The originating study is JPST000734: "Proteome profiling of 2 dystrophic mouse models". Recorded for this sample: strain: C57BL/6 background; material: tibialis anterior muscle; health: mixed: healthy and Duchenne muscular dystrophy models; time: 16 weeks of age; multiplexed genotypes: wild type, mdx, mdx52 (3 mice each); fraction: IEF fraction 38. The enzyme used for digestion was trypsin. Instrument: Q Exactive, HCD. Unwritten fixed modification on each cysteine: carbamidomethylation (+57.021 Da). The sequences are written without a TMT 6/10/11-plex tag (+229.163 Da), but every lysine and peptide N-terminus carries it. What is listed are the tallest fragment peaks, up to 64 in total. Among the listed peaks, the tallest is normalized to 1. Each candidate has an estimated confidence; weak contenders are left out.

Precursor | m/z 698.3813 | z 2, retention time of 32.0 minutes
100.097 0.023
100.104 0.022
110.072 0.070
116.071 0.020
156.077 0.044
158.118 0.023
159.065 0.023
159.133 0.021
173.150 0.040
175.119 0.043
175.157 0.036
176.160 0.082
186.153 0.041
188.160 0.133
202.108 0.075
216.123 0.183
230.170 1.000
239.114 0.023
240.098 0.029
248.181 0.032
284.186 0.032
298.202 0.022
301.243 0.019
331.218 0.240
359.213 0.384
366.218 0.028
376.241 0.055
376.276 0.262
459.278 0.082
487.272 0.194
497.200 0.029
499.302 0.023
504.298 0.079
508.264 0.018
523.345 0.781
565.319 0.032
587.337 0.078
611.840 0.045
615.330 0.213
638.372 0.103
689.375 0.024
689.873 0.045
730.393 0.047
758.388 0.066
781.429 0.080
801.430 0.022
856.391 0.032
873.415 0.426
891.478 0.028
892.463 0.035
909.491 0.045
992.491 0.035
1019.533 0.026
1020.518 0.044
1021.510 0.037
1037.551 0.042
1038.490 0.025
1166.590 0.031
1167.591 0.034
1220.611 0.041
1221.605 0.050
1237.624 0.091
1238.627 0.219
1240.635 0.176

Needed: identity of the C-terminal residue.
It is lysine (K).

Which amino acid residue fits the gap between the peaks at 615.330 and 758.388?
gap=143.058; residue=glutamate (E) with methylation; residue mass=143.058

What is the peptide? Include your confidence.
EQQE[Methyl]DFK (confidence 0.90)

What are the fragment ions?
y1 at 376.276 | y2 at 523.345 | y3 at 638.372 | y4 at 781.429 | y5 at 909.491 | y6 at 1037.551 | b1 at 359.213 | b2 at 487.272 | b3 at 615.330 | b4 at 758.388 | b5 at 873.415 | y5-H2O at 891.478 | y5-NH3 at 892.463 | y6-H2O at 1019.533 | y6-NH3 at 1020.518 | b5-NH3 at 856.391 | a1 at 331.218 | a2 at 459.278 | a3 at 587.337 | a4 at 730.393 | p-H2O(2+) at 689.375 | p-NH3(2+) at 689.873 | intact tag at 230.170

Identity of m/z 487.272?
m/z 487.272, ion b2, the first 2 residues (EQ), charge 1+.

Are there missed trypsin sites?
None were missed.

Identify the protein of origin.
Myosin light chain 1/3, skeletal muscle isoform (Myl1, P05977), residues 44 to 50.